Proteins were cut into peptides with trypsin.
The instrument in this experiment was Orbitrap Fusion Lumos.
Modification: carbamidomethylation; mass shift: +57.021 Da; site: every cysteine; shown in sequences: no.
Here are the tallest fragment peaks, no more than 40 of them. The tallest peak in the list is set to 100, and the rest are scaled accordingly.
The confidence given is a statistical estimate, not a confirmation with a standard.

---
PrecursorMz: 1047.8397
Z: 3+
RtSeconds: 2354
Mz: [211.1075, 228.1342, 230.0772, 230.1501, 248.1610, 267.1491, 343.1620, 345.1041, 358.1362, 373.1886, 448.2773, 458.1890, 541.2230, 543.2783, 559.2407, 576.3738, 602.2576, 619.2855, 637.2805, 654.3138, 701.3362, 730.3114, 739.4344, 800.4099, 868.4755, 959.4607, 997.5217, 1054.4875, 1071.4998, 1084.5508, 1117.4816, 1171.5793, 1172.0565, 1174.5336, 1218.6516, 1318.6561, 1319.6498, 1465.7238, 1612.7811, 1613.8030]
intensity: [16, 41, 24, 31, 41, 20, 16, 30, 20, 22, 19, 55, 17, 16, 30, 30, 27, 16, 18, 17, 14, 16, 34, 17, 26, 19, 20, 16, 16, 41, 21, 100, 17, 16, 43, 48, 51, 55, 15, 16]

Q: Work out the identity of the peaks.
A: y10 1171.5793 | b4 458.1890 | y12 1465.7238 | y11+i 1319.6498 | y11 1318.6561 | y9 1084.5508 | b2 228.1342 | y2 248.1610 | y6 739.4344 | y2-H2O 230.1501 | internal-NDD 345.1041 | y5 576.3738 | internal-PFQND 602.2576 | y7 868.4755 | internal-ND 230.0772 | internal-PFQ 373.1886 | internal-QND 358.1362 | y8 997.5217 | y4 448.2773 | b6-H2O 654.3138 | b7 800.4099 | b3 343.1620 | internal-PFQNDQ 730.3114 | b2-NH3 211.1075 | y13 1612.7811 | b12^2 701.3362

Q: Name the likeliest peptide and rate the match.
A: LNDDLTKPFQNDQFFFSSEEYKTVTK (confidence 0.99)